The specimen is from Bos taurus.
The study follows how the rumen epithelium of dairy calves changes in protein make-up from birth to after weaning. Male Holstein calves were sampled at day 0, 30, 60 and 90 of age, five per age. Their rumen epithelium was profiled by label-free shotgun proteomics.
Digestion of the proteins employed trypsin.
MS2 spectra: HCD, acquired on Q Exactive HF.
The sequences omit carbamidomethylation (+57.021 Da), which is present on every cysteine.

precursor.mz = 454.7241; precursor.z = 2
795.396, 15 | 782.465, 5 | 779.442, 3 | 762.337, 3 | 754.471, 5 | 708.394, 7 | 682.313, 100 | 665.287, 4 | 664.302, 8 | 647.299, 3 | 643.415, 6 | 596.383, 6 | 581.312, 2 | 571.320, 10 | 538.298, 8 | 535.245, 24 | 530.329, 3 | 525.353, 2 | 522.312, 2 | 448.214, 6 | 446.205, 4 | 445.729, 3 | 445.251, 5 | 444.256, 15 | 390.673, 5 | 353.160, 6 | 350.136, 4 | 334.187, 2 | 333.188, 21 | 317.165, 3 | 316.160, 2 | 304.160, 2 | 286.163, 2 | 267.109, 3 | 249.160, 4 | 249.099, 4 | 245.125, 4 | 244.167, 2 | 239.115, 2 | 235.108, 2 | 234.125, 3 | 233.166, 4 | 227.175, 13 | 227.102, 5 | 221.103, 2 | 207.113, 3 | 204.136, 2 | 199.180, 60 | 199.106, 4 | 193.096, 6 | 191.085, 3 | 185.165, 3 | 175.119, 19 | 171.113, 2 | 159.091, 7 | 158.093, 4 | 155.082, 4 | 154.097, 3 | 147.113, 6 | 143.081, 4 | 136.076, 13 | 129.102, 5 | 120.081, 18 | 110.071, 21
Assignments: nothing assigned
First choice: no reliable match
Precursor neutral mass: 907.434 Da